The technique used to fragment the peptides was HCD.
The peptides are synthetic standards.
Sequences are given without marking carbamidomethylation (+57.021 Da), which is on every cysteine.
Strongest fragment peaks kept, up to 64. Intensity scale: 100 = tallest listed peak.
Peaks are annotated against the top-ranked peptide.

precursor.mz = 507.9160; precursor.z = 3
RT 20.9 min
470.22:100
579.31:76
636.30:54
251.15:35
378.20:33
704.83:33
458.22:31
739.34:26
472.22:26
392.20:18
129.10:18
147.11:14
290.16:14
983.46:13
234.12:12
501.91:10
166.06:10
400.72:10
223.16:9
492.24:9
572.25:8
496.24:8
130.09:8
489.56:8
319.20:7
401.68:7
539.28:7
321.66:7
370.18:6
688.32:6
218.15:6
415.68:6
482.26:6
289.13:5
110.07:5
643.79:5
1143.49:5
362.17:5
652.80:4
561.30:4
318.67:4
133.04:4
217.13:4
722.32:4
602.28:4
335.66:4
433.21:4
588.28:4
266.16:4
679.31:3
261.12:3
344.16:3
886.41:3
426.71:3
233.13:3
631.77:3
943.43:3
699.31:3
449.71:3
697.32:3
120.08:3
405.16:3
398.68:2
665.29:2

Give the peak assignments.
m/z 147.11: y1 +K
m/z 218.15: y2 +A
m/z 319.20: y3 +T
m/z 482.26: y4 +Y
m/z 579.31: y5 +P
m/z 290.16: y5 2+
m/z 739.34: y6 +C
m/z 370.18: y6 2+
m/z 886.41: y7 +F
m/z 983.46: y8 +P
m/z 492.24: y8 2+
m/z 1143.49: y9 +C
m/z 572.25: y9 2+
m/z 636.30: y10 2+ +K
m/z 704.83: y11 2+ +H
m/z 470.22: y11 3+
m/z 251.15: b2 +LH
m/z 539.28: b4 +KC
m/z 318.67: b5 2+ +P
m/z 392.20: b6 2+ +F
m/z 943.43: b7 +C
m/z 472.22: b7 2+
m/z 602.28: b9 2+ +PY
m/z 652.80: b10 2+ +T
m/z 688.32: b11 2+ +A
m/z 129.10: y1-H2O
m/z 130.09: y1-NH3
m/z 561.30: y5-H2O
m/z 722.32: y6-NH3
m/z 643.79: b10-H2O 2+
m/z 679.31: b11-H2O 2+
m/z 223.16: a2
m/z 501.91: p-H2O 3+
m/z 233.13: int. PY-CO
m/z 261.12: int. PY
m/z 266.16: int. HK
m/z 289.13: int. KC
m/z 344.16: int. PYT-H2O
m/z 362.17: int. PYT
m/z 405.16: int. CPF
m/z 433.21: int. PYTA
m/z 110.07: imm. H
m/z 120.08: imm. F
m/z 133.04: imm. C(cam)

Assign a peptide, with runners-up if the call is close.
LHKCPFCPYTAK
ID confidence: very strong, 99%